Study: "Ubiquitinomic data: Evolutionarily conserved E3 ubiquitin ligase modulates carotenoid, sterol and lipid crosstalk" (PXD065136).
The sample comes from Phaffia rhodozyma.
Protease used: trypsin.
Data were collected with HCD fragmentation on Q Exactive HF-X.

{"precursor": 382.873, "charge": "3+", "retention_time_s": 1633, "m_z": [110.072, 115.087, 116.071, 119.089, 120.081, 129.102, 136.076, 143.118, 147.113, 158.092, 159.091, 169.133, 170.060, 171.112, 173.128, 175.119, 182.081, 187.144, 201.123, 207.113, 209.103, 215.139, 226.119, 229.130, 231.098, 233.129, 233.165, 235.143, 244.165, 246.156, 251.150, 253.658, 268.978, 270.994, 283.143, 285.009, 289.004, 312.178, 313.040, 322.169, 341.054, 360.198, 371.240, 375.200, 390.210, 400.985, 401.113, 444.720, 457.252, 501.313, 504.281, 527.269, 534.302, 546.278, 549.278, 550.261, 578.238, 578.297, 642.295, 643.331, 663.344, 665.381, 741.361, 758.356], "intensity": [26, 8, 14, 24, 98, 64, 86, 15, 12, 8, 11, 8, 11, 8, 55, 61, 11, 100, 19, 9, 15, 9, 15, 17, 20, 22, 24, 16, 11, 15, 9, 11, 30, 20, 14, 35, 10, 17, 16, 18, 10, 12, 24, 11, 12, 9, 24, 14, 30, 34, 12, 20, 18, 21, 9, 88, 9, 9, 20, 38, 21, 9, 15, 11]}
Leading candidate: FLKDPYAHR, very strong, 99%
Chemical formula: C54H79N15O13; Calculated mass: 1145.5982 Da; Bond coverage: 5 of 8; Protein: Cytoplasm protein (A0A0F7SK04); Location: 347-355; Measured neutral mass: 1145.597 Da; Order taken from the database: F1-K3, Y6-A7
Assignments: y1 (175.119) | y2 (312.178) | y4 (546.278) | y5 (643.331) | y5^2+ (322.169) | y6 (758.356) | b4 (504.281) | y1-NH3 (158.092) | b3-H2O (371.240) | a2 (233.165) | imm(H) (110.072) | imm(F) (120.081) | imm(Y) (136.076)